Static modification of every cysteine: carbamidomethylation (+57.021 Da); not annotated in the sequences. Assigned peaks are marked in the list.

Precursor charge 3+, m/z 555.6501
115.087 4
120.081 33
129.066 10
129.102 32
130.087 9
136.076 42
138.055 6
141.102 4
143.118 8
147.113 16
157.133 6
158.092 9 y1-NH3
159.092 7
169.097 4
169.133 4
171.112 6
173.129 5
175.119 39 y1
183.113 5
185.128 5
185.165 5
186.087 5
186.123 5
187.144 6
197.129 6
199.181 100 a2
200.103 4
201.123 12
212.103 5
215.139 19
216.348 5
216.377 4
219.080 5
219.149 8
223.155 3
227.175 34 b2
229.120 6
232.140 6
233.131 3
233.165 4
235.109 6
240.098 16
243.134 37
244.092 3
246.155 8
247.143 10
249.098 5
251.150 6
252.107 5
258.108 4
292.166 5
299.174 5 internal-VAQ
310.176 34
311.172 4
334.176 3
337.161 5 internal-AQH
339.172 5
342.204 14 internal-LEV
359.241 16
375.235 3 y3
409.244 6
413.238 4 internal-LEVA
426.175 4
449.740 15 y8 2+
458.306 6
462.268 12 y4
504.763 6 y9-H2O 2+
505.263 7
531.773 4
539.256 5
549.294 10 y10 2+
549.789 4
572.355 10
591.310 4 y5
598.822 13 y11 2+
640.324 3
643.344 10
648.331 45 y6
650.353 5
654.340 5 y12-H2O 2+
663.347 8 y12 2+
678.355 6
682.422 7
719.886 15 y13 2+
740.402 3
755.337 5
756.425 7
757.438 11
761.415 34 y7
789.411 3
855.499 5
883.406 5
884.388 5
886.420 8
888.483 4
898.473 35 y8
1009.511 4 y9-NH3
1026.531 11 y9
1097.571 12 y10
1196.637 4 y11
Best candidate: LILEVAQHLGESTVR
How sure: confident, 99%
Other possibilities: none found
PTMs: none; Formula: C73H125N21O23; Precursor mass error: +1.7 ppm; Explained intensity: 42%; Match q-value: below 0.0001; Protein match: ATP synthase subunit beta (EmuJ_000752000, A0A068YCF1); Taxon: Echinococcus multilocularis; Measured neutral mass: 1663.928 Da

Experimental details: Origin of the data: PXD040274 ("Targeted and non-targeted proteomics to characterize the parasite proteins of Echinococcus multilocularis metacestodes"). Biological source: Echinococcus multilocularis. The sample: material: metacestode vesicle tissue; method: nanoLC C18, Q Exactive, data-dependent label-free. Cleavage enzyme: trypsin. Acquired with HCD fragmentation.